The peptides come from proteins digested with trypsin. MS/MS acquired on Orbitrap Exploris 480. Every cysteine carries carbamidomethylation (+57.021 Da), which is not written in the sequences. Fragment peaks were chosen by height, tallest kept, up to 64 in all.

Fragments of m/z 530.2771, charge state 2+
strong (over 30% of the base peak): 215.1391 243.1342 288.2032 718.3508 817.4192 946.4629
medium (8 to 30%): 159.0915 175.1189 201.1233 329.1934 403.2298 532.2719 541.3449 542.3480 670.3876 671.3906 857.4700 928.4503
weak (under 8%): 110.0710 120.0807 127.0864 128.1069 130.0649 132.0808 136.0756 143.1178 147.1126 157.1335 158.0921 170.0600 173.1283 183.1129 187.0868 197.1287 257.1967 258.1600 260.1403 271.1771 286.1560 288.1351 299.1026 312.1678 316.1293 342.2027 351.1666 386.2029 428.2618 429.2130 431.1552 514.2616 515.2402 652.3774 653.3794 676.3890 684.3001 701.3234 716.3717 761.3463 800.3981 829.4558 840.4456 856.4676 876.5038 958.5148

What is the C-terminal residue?
Arginine (R)

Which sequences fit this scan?
- LEVWEDLR | 99%

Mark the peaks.
ion	m/z
y1	175.1189
y2	288.2032
y3	403.2298
y4	532.2719
y5	718.3508
y6	817.4192
y7	946.4629
b2	243.1342
b3	342.2027
y1-NH3	158.0921
y2-NH3	271.1771
y3-NH3	386.2029
y4-H2O	514.2616
y5-NH3	701.3234
y5-NH3 2+	351.1666
y6-NH3	800.3981
y7-H2O	928.4503
a2	215.1391
internal VW-CO	258.1600
internal VW	286.1560
internal WE-CO	288.1351
internal WE	316.1293
internal WED	431.1552
Imm-W	159.0915

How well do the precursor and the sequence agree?
By calculation the m/z is 530.2771, which means an error of 0.0 ppm.